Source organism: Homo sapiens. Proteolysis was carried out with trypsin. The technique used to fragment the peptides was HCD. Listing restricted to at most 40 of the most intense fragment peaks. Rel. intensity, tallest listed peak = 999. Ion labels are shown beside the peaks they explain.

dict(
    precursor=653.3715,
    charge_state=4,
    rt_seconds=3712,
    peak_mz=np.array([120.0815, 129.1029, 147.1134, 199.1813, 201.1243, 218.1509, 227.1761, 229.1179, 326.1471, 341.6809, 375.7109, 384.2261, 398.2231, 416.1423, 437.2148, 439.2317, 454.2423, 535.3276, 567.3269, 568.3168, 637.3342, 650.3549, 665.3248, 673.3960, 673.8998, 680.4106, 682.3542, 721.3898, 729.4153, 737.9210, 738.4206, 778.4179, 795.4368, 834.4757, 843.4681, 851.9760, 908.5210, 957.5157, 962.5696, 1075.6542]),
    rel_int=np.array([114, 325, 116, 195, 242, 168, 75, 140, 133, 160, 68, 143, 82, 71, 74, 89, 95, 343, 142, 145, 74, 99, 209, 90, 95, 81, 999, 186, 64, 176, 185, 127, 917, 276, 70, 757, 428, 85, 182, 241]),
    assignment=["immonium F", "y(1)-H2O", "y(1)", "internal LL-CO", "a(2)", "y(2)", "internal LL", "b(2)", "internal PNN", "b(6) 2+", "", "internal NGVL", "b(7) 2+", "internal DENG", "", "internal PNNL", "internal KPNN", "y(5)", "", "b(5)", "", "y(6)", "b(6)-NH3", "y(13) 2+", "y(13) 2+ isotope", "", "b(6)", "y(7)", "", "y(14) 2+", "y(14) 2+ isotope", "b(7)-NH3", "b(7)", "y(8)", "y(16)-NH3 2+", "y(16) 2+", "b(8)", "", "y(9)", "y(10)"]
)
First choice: DLKPNNLLLDENGVLKLADFGLAK
How sure: 99%
Modifications: none
Bond coverage: 15 of 23
Protein's organism: Homo sapiens
Residues the ladder does not order: D1-L2, K3-N5, L9-D10, N12-V14, F20-L22